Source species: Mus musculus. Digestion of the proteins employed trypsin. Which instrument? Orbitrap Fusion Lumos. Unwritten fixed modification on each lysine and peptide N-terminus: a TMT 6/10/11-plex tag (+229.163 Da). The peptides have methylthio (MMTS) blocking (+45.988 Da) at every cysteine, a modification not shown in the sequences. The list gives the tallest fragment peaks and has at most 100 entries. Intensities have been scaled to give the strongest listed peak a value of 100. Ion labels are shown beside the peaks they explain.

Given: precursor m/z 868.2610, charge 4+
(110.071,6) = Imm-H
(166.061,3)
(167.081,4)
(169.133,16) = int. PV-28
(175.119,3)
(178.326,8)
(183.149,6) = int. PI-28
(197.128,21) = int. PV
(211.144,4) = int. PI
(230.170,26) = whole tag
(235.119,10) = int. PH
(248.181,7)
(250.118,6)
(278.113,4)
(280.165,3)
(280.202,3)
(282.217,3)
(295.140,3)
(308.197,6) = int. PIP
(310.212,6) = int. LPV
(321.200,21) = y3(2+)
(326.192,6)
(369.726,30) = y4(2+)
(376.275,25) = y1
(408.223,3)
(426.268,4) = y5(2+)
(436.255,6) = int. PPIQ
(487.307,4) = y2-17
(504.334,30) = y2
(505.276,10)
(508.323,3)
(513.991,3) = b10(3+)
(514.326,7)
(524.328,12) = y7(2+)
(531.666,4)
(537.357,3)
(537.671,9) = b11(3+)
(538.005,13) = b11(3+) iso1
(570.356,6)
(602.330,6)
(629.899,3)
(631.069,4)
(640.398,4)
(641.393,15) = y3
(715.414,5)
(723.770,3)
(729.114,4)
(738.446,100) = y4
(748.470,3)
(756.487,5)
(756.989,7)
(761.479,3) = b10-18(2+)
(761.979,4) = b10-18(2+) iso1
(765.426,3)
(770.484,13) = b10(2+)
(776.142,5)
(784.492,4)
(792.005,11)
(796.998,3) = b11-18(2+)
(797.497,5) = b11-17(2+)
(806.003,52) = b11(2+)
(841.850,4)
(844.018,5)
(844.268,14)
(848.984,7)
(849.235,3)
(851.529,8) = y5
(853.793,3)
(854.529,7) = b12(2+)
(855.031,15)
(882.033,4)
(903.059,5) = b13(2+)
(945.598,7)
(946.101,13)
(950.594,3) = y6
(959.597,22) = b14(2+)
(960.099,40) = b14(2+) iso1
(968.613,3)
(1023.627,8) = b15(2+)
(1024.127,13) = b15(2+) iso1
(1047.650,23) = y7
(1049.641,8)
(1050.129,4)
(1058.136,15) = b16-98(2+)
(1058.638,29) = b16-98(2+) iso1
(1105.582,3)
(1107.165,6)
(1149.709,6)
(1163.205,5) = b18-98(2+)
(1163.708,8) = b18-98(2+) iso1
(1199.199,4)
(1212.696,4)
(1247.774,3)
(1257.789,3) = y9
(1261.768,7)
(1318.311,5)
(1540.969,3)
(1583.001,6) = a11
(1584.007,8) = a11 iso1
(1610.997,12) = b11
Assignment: SKRPIPISTTAPPIQS[+79.9663]PLPVIPHQK
Posterior probability: 99%
Mods: phosphorylation on S16
Molecular formula: C148[13C]12H269N37[15N]3O42P
Precursor mass error: -1.3 ppm
Cleavages seen: 14 of 24
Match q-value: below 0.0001
From protein: LIM domain-binding protein 3 (Ldb3, Q9JKS4)
Residues the ladder does not order: S1-T10, P17-L18